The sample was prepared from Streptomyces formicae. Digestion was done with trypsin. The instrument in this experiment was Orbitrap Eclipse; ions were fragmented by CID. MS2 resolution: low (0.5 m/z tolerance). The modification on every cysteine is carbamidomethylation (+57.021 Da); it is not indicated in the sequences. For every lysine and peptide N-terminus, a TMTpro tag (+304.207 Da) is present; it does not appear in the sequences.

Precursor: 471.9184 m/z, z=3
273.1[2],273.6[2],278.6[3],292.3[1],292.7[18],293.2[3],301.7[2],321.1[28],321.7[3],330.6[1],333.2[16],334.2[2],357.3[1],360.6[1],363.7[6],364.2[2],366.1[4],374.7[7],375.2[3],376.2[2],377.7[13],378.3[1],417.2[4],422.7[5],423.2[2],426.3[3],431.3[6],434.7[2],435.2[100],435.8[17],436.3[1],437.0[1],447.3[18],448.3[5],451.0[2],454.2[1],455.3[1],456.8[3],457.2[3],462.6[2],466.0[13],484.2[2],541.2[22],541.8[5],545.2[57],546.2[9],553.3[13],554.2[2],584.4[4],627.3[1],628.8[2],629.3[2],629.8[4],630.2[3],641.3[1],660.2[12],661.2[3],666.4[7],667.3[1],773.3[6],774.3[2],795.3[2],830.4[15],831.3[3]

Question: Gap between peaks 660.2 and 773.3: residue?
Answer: The residue mass of leucine or isoleucine (L/I) is 113.1, which matches the gap of 113.1.

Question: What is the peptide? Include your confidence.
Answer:
1) AAHGLDPDTGR, near certain

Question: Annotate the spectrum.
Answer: y5(2+) = 273.1, b3(2+) = 292.7, b4(2+) = 321.1, y3 = 333.2, b5(2+) = 377.7, b6(2+) = 435.2, b2 = 447.3, precursor-H2O(3+) = 466.0, b8(2+) = 541.2, y5 = 545.2, y5+i = 546.2, b3 = 584.4, y6 = 660.2, y6+i = 661.2, y7 = 773.3, y7+i = 774.3, y8 = 830.4, y8+i = 831.3